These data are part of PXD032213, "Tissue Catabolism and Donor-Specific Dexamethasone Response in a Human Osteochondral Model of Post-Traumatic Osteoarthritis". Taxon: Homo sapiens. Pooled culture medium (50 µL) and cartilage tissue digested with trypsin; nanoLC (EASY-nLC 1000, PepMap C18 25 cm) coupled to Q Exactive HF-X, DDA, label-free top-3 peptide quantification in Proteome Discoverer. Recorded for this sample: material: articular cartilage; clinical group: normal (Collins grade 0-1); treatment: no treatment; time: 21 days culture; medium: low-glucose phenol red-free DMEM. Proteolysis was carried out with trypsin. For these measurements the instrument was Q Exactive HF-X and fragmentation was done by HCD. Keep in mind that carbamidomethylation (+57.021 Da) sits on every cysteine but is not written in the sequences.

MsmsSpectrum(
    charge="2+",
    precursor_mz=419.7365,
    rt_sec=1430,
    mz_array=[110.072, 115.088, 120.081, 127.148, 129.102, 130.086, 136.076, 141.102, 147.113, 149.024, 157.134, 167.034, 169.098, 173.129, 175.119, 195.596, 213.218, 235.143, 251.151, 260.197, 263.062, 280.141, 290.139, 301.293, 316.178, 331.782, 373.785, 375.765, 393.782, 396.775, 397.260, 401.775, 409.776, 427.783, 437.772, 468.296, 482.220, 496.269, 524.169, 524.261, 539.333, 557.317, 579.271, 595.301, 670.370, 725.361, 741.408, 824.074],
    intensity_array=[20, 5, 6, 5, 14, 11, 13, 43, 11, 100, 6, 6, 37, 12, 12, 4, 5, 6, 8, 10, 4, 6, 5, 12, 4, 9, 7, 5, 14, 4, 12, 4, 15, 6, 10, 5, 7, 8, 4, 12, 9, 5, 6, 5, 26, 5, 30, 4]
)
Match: PAMAAHLK, 99%
Chemical formula: C37H63N11O9S
Calculated monoisotopic mass: 837.4531 Da
Error: +6.4 ppm
Explained intensity: 42%
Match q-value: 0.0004
Taxon: Homo sapiens
Measured neutral mass: 837.458 Da
Termini: one end was not made by the enzyme
Residues whose order the peaks leave open: none
Peak annotations: 147.113 is y1, 260.197 is y2, 397.260 is y3, 468.296 is y4, 539.333 is y5, 670.370 is y6, 741.408 is y7, 169.098 is b2, 579.271 is b6, 290.139 is b6++, 129.102 is y1-H2O, 130.086 is y1-NH3, 141.102 is a2, 280.141 is AAH internal, 110.072 is immonium H